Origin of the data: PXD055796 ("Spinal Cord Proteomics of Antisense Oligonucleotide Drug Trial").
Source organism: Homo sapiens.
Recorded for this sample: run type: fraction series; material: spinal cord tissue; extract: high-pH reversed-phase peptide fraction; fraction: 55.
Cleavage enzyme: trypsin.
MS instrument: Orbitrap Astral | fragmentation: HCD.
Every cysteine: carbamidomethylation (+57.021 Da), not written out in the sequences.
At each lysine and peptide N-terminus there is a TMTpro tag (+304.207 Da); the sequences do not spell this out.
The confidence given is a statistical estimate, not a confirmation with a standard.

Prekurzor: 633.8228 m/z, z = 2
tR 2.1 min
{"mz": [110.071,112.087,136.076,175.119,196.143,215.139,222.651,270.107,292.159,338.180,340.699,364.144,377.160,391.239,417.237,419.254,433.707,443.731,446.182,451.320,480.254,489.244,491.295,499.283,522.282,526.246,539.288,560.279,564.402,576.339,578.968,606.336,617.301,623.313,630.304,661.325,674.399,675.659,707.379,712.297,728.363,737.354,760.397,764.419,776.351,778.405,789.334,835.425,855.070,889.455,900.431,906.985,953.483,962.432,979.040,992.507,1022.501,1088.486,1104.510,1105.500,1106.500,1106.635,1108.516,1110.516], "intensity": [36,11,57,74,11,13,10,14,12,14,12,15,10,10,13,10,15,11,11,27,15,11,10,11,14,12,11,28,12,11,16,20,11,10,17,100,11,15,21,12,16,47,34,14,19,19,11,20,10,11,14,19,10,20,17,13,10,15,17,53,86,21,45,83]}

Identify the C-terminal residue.
Residue: arginine (R).

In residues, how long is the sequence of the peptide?
The peptide is 8 residues long.

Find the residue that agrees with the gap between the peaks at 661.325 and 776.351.
The separation is 115.026, consistent with aspartate (D) at residue mass 115.027.

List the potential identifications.
WDTAGQER
Certainty: secure, 99%
Close rivals: n/a

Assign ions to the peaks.
Imm-R-NH3 = 112.09, y1 = 175.12, y4 = 489.24, b1 = 491.30, y5 = 560.28, y6 = 661.33, b4-H2O = 760.40, y7 = 776.35, b4 = 778.41, b5 = 835.43

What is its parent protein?
EF-hand calcium-binding domain-containing protein 4B (CRACR2A, Q9BSW2), residues 599 to 606 (other genes whose proteins hold it: 50).

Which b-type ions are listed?
b1, b4 and b5.